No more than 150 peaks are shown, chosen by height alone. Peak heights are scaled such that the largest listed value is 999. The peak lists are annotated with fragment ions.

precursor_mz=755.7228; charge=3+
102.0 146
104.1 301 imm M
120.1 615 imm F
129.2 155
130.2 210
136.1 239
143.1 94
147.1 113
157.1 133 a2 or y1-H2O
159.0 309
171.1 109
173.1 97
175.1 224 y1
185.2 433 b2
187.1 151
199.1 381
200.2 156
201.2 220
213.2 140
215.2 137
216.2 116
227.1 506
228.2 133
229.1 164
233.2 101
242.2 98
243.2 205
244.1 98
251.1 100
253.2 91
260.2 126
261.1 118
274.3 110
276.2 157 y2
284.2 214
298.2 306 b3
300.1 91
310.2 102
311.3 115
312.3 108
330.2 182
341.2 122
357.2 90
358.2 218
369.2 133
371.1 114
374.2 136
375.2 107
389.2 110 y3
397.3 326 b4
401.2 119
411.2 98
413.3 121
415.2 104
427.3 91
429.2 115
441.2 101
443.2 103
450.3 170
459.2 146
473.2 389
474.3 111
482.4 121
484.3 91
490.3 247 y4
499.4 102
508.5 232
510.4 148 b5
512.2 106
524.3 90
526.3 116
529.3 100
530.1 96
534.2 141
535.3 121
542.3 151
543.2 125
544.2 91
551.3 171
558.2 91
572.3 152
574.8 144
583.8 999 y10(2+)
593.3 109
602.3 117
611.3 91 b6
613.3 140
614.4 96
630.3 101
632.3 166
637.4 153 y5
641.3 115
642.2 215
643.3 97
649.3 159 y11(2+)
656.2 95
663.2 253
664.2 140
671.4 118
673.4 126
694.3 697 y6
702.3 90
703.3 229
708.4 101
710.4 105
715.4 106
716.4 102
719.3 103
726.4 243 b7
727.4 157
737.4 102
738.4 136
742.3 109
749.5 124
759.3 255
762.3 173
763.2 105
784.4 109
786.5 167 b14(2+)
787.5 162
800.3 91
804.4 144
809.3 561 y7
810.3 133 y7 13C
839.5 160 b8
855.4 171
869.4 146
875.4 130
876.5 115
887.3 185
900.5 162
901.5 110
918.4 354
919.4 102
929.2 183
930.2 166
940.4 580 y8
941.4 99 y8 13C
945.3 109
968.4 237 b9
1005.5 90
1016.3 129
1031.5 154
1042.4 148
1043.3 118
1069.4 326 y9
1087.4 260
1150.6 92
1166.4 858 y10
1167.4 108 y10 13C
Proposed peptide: IALVLTDLEMPEMDGFTLTR (secure, 99%)
Modified residues: none
Theoretical neutral mass: 2264.1432 Da
Precursor error: +1.5 ppm
Matched intensity: 33%
Cleavages seen: 18 of 19
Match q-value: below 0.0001
Residues the ladder does not order: I1-A2

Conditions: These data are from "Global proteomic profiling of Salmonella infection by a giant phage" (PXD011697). The biological source of the sample is Salmonella phage SPN3US. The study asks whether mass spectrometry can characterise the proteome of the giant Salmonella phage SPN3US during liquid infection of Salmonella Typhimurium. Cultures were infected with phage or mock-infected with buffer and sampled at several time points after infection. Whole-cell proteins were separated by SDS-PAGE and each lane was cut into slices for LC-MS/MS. Experimental condition: material: cells; medium: M9CA medium with glucose. Cleavage enzyme: trypsin. Instrument for these spectra: Orbitrap Fusion Lumos. Fragment m/z values are accurate only to about 0.5.